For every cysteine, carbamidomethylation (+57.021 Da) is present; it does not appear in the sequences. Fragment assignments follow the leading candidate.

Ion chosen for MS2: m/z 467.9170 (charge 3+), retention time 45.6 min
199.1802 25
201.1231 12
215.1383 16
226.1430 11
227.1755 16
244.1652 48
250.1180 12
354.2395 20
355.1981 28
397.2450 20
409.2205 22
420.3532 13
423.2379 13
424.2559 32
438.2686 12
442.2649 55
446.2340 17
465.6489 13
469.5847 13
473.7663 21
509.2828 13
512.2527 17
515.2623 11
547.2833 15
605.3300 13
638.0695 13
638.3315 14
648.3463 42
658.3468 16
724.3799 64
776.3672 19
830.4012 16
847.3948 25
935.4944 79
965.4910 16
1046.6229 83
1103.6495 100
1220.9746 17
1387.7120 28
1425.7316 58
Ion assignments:
244.1652	y2
442.2649	y4
776.3672	b7
847.3948	b8
424.2559	y4-H2O
Rank 1: ANEAIYNAIPTPK - probable
Modified residues: none
Chemical formula: C63H100N16O20
Calculated mass: 1400.7300 Da
Bond coverage: 4 of 12

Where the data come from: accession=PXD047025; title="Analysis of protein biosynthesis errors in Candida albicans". Organism(s): Candida albicans. Proteins were proteolysed with trypsin. Source instrument: Q Exactive.